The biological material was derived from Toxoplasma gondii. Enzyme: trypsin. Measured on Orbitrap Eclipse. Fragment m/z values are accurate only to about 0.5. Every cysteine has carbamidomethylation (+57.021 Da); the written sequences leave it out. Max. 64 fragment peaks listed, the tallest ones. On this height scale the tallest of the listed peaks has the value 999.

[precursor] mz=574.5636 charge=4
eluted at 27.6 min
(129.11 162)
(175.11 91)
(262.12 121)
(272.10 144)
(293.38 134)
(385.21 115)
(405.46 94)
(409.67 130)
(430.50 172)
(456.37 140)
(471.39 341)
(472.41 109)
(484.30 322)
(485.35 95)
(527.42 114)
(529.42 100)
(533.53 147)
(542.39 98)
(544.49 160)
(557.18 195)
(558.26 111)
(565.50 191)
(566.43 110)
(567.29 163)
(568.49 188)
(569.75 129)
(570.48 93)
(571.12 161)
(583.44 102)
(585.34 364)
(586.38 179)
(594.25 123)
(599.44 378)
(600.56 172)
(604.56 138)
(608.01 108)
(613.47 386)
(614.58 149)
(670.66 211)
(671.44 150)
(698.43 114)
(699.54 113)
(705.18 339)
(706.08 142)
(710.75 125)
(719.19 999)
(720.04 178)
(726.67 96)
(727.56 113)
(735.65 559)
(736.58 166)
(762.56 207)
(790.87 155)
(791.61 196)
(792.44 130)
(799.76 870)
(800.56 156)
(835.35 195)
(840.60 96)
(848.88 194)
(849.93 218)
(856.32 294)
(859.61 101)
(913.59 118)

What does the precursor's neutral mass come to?
The calculation (m/z − 1.00728) × 4 returns 2294.225 Da.

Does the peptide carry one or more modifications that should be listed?
No modifications to list.

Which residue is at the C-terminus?
That is arginine (R).

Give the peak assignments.
175.11 -> y1 | 272.10 -> y2 | 293.38 -> b7(2+) | 385.21 -> b5 | 430.50 -> y7(2+) | 456.37 -> a6 | 471.39 -> y4 | 472.41 -> y4 M+1 | 484.30 -> b6 | 485.35 -> b6 M+1 | 585.34 -> b7 | 586.38 -> b7 M+1 | 599.44 -> y5 | 600.56 -> y5 M+1 | 613.47 -> y10(2+) | 698.43 -> b8 | 719.19 -> b14(2+) | 735.65 -> y12(2+) | 762.56 -> y6 | 799.76 -> y13(2+) | 856.32 -> y14(2+) | 859.61 -> y7

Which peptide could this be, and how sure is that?
RGGGGVTLQEDRPLPYQAKPR - high, 99%

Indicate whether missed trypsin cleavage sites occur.
The count is 1, after R1.